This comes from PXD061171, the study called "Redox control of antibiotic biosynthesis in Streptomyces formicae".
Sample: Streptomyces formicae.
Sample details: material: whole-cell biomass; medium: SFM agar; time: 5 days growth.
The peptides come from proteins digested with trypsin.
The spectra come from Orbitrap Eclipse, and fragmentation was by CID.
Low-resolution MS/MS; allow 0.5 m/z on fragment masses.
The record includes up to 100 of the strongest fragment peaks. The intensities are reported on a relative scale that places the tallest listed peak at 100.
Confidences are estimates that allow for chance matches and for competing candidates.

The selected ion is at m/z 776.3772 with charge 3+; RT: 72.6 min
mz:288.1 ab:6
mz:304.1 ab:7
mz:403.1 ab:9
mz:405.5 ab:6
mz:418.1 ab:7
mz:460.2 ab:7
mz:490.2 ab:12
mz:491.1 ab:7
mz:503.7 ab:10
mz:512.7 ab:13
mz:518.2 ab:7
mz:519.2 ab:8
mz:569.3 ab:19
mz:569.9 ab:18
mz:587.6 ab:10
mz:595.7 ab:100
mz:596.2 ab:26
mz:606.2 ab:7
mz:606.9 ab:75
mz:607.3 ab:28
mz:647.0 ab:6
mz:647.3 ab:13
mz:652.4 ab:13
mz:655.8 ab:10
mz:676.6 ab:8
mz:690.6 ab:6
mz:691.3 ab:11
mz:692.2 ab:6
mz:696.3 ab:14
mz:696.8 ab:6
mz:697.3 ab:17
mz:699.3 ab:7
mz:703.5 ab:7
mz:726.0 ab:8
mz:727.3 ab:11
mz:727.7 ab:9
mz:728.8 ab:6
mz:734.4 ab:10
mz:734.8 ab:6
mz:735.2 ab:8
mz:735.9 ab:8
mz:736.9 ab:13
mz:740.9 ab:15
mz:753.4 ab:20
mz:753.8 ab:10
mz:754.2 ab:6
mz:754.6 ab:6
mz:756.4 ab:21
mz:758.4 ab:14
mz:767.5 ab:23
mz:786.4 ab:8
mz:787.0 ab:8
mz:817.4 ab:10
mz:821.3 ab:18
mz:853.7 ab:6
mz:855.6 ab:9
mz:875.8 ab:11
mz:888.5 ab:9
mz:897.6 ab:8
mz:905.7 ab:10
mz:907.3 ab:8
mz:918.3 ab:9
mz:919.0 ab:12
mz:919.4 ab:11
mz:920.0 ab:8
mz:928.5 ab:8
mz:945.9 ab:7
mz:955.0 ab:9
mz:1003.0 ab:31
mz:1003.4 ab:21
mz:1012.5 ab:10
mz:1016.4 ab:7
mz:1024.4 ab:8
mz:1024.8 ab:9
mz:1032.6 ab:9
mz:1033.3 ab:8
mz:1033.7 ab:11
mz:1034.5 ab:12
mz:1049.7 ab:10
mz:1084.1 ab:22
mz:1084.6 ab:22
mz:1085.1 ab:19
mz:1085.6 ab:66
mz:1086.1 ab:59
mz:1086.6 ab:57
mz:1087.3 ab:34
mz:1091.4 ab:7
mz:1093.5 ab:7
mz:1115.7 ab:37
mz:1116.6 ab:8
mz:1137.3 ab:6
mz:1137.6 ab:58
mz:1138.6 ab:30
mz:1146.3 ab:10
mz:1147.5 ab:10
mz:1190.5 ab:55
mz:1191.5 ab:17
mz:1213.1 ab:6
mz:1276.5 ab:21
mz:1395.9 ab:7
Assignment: (+304.21)-IAYEQDIPEWSSDEANR (90%)
Modified residues: a TMTpro tag on the N-terminus | Elemental formula: C95[13C]7H152N24[15N]2O36 | Calculated mass: 2326.1038 Da | Matched intensity: 19% | Protein's organism: Streptomyces formicae | Residues the ladder does not order: I1-D6, E9-S11, S12-R17
Matched peaks:
mz,ion
691.3,y6
1093.5,y9
1190.5,y10
595.7,y10(2+)
1024.4,b6
1137.6,b7
652.4,b3 or y11(2+)
692.2,y6 isotope
1138.6,b7 isotope
1191.5,y10 isotope